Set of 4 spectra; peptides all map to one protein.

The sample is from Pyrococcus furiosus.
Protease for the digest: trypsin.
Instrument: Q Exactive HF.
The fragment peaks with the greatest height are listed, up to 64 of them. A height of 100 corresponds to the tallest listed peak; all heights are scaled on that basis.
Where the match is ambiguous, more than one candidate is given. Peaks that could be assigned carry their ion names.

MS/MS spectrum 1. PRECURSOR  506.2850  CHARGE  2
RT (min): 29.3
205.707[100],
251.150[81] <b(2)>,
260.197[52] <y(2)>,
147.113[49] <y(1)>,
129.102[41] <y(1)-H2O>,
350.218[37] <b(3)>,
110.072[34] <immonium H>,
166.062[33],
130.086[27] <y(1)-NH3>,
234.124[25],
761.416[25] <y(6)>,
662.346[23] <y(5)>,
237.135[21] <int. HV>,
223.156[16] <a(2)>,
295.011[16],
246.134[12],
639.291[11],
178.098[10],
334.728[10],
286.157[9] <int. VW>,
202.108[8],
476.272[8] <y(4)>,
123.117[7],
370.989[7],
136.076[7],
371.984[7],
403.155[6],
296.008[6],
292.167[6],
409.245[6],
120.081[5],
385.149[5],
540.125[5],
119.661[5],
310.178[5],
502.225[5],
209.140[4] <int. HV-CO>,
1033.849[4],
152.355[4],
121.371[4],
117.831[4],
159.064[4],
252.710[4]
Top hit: LHVWTDLK (prob. 99%)

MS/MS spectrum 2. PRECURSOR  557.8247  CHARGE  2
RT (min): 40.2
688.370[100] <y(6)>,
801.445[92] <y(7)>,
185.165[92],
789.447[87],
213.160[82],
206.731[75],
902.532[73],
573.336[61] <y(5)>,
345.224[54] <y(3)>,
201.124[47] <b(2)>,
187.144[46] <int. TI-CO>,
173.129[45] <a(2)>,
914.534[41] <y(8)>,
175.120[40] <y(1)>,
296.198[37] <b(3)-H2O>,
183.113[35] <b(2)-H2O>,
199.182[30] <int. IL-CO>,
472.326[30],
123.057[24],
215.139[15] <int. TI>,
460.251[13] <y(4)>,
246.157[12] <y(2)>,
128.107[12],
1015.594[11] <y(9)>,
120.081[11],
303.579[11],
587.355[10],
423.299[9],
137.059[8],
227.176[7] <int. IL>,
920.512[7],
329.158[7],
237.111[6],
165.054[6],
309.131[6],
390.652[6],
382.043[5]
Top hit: VTILDIDVAR (prob. 90%)

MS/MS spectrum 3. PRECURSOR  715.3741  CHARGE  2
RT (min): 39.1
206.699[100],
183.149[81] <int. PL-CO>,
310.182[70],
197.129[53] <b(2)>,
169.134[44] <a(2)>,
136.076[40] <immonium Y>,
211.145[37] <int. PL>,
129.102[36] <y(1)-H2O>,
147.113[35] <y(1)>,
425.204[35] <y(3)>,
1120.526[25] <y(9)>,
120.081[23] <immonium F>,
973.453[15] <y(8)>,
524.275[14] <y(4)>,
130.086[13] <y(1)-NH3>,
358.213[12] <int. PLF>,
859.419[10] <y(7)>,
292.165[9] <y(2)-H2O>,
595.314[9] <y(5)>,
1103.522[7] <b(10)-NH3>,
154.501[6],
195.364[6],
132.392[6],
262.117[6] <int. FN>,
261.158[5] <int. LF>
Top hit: VPLFNTYAVDYK (prob. 99%)

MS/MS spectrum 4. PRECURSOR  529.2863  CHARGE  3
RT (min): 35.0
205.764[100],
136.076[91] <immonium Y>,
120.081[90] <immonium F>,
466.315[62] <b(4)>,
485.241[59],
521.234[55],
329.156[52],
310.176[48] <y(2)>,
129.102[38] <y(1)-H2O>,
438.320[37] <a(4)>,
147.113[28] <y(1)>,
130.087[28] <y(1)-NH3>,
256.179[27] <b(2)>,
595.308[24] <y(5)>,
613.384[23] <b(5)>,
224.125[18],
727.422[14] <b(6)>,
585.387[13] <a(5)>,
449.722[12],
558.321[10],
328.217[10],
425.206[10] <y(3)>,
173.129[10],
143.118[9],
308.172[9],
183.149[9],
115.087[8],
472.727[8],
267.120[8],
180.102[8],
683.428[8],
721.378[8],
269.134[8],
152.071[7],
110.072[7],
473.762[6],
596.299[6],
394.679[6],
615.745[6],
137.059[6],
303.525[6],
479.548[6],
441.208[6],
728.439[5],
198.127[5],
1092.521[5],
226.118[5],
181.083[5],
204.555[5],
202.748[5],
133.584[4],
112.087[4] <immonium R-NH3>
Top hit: RVPLFNTYAVDYK (prob. 99%)

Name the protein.
S-layer protein (PFDSM3638_07005, A0A5C0XQN4).

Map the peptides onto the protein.
VTILDIDVAR (319-328), LHVWTDLK (381-388), RVPLFNTYAVDYK (426-438), VPLFNTYAVDYK (427-438).

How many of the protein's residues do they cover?
31 of 605 residues, which is 5%.